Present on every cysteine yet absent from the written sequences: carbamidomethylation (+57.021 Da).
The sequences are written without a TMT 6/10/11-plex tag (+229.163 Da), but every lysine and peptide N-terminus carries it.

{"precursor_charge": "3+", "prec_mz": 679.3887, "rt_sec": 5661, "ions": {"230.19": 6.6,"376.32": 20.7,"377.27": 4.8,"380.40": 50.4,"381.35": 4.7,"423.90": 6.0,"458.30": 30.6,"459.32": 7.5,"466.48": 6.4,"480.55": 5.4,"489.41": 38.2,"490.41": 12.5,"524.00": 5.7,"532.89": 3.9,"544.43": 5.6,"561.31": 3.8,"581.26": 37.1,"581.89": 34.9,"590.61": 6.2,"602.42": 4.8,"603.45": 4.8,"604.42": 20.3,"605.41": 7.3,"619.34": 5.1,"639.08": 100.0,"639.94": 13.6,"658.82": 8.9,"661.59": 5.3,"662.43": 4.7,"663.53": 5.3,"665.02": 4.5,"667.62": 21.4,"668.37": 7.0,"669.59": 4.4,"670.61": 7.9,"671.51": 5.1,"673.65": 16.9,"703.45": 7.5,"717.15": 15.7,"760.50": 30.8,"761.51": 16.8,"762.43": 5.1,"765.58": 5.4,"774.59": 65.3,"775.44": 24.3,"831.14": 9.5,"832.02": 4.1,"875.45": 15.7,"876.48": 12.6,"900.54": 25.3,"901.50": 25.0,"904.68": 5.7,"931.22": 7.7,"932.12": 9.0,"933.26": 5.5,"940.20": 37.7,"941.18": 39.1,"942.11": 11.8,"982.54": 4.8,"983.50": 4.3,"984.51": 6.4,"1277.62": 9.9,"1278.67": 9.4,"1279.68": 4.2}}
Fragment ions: {"b8^2": 639.08, "b11^2": 774.59, "b3^2": 380.40, "y2": 489.41, "b7^2": 581.26, "y5": 760.50, "b9^2": 667.62, "y1": 376.32, "y3": 604.42, "prec-H2O^3": 673.65, "y5 isotope": 761.51, "y6 or y12^2": 875.45, "b10^2": 717.15, "y2 isotope": 490.41, "y10": 1277.62, "b12^2": 831.14, "y10 isotope": 1278.67, "b9-NH3^2 or b9-H2O^2": 658.82, "y4": 703.45, "y3 isotope": 605.41, "b4^2": 423.90, "b6^2": 524.00, "y1 isotope": 377.27}
Sequence: GKDSLSDDGVDLK
Match confidence: confident, 99%
Next best: n/a
Elemental formula: C79[13C]12H153N18[15N]3O30
Calculated monoisotopic mass: 2035.1406 Da
From protein: Tyrosine-protein kinase Lyn (LYN, P07948)
Order not fixed by the main ion series: G1-D3, L5-S6

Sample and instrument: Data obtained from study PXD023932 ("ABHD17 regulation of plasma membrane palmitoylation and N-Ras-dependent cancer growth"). Organism: Homo sapiens. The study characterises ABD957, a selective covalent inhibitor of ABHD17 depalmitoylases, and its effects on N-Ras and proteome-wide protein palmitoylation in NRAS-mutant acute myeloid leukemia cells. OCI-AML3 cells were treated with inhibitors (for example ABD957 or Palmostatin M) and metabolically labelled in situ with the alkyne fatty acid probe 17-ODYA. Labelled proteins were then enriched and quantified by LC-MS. Conditions of this sample: strain: OCI-AML3; material: cells. Cleavage enzyme: trypsin. Method used for fragmentation: CID. MS2 resolution: low (0.5 m/z tolerance).